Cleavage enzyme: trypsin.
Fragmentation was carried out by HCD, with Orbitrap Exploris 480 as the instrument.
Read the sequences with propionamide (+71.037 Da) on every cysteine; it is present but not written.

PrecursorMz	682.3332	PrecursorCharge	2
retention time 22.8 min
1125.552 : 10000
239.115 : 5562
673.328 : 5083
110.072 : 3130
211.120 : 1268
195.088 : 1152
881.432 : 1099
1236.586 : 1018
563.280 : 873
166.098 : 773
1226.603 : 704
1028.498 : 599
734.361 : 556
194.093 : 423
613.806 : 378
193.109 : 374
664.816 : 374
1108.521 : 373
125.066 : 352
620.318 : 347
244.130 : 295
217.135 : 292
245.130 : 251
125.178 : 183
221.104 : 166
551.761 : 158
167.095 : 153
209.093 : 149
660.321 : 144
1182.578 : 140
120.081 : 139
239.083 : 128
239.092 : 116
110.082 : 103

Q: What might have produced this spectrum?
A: HTPFFNGYRPQ [high]

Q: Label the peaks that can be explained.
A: 110.07 is immonium H, 120.08 is immonium F, 211.12 is a2+, 217.14 is int PF-CO, 221.10 is b2-H2O+, 239.12 is b2+, 244.13 is y2+, 245.13 is int PF, 551.76 is b9-H2O++, 563.28 is y9++, 613.81 is y10++, 620.32 is y5+, 673.33 is precursor-H2O++, 734.36 is y6+, 881.43 is y7+, 1028.50 is y8+, 1108.52 is y9-NH3+, 1125.55 is y9+, 1226.60 is y10+

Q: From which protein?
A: Elongation factor Tu (tuf, A0A6N7ILQ5, Desulfofundulus thermobenzoicus), residues 326 to 336 (shared; other genes: 1).

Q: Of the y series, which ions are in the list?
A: y2, y5, y6, y7, y8, y9 and y10.